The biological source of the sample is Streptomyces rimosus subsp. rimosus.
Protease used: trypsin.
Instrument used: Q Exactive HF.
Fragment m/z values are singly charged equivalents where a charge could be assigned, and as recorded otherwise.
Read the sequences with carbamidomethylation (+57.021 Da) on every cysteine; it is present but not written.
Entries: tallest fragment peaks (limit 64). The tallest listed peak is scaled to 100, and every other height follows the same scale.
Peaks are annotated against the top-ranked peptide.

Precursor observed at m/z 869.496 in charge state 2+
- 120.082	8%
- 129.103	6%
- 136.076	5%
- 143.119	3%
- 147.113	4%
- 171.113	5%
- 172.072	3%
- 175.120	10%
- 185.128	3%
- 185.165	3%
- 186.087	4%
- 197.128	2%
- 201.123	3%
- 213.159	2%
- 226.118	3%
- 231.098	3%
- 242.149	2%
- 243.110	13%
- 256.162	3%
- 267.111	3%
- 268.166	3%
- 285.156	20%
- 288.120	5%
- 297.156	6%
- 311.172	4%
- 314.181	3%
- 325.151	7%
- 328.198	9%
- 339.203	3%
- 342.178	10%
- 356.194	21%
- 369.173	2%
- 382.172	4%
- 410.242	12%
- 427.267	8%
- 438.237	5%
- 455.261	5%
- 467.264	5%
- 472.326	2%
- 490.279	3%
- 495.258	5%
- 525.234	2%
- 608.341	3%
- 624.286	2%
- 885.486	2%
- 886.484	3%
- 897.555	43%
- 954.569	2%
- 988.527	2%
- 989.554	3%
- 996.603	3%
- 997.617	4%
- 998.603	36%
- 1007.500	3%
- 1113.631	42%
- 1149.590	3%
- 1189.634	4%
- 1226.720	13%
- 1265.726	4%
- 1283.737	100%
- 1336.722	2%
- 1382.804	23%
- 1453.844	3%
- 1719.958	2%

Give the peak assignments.
y1 (175.120); y4 (472.326); y9 (897.555); y10 (998.603); y11 (1113.631); y12 (1226.720); y13 (1283.737); y14 (1382.804); y15 (1453.844); b2 (171.113); b3 (285.156); b4 (356.194); b5 (455.261); y13-H2O (1265.726); b5-NH3 (438.237); b6-NH3 (495.258); b7-NH3 (608.341); b13-H2O (1149.590); a2 (143.119); a4 (328.198); a5 (427.267); int GN (172.072); int AL (185.128); int NA (186.087); int AVA (242.149); int GNA (243.110); int GNAV (342.178)

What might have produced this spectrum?
IGNAVGLDTPASAVALLR
Estimated confidence: 99%
Runners-up: nothing close

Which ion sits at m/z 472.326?
Identity of m/z 472.326: y4 - the last 4 residues (ALLR), charge 1+.

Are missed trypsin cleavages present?
It has none.

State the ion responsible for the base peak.
m/z 1283.737 is due to y13, that is, the last 13 residues (GLDTPASAVALLR), charge 1+.